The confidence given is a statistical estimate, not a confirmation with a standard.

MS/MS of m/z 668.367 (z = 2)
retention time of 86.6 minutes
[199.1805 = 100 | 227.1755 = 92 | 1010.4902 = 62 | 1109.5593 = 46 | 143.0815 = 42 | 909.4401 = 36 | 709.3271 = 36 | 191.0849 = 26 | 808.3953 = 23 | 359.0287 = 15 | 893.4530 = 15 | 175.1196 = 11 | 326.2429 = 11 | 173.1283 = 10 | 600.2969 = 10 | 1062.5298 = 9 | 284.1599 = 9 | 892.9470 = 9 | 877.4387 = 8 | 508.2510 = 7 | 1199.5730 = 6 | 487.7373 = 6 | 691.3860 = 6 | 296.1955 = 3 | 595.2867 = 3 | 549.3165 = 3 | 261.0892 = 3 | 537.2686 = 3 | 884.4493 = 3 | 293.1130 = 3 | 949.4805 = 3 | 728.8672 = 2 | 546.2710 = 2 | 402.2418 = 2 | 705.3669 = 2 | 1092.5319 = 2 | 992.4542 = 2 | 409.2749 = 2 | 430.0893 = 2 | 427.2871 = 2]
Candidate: LIVTTVNSFGER
Probability correct: 99%
Runners-up: none found
PTMs: none; Chemical formula: C59H98N16O19; Backbone bonds with an ion: 8 of 11; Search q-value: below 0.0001; Protein: Bifunctional L-3-cyanoalanine synthase/cysteine synthase (cysl-2, O45679); Stretches of unproven order: F9-E11
Fragment assignments: 175.1196 y1 | 199.1805 a2 | 227.1755 b2 | 326.2429 b3 | 427.2871 b4 | 508.2510 y4 | 595.2867 y5 | 709.3271 y6 | 808.3953 y7 | 909.4401 y8 | 1010.4902 y9 | 1092.5319 y10-NH3 | 1109.5593 y10

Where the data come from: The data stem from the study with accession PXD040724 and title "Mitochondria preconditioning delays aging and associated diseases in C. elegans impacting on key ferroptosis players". Material from Caenorhabditis elegans was analysed. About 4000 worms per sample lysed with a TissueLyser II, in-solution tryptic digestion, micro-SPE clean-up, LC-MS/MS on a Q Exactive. Recorded for this sample: material: whole worms; extract: tryptic digest of worm lysate. enzyme=trypsin. The instrument in this experiment was Q Exactive.